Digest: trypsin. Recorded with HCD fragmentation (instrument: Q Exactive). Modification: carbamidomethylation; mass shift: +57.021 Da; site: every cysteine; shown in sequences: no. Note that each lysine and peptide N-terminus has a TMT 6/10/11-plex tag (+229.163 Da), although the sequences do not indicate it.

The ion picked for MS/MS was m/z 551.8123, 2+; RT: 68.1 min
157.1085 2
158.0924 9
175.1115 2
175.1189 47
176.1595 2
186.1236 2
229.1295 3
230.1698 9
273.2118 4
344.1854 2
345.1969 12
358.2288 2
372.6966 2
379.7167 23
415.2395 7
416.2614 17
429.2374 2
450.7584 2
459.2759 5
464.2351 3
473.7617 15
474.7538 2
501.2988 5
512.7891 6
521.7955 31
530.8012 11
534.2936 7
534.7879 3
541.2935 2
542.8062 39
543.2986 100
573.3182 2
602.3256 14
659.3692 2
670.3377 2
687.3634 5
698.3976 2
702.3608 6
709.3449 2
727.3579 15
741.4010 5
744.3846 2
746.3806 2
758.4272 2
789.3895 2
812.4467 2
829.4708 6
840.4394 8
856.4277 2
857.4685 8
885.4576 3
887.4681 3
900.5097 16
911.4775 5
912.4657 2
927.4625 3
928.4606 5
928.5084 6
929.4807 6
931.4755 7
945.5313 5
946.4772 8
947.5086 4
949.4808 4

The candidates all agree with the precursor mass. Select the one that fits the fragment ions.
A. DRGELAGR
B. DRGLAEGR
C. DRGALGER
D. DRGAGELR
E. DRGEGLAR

E (DRGEGLAR). Counting the matched b and y ions gives 10 for A, 7 for B, 7 for C, 7 for D and 14 for E.

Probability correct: 99%
Interpreted peaks: {"y1": 175.12, "y4": 416.26, "y6": 602.33, "y7": 758.43, "y7++": 379.72, "b1": 345.20, "b2": 501.30, "b4": 687.36, "b4++": 344.19, "b5": 744.38, "b5++": 372.70, "b6": 857.47, "b6++": 429.24, "b7": 928.51, "y1-H2O": 157.11, "y1-NH3": 158.09, "y2-NH3": 229.13, "y7-NH3": 741.40, "b3-NH3": 541.29, "b4-NH3": 670.34, "b5-NH3": 727.36, "b6-NH3": 840.44, "b7-NH3": 911.48, "a4": 659.37, "a6": 829.47, "a7": 900.51, "prec-H2O++": 542.81, "prec-NH3++": 543.30, "cleaved tag": 230.17}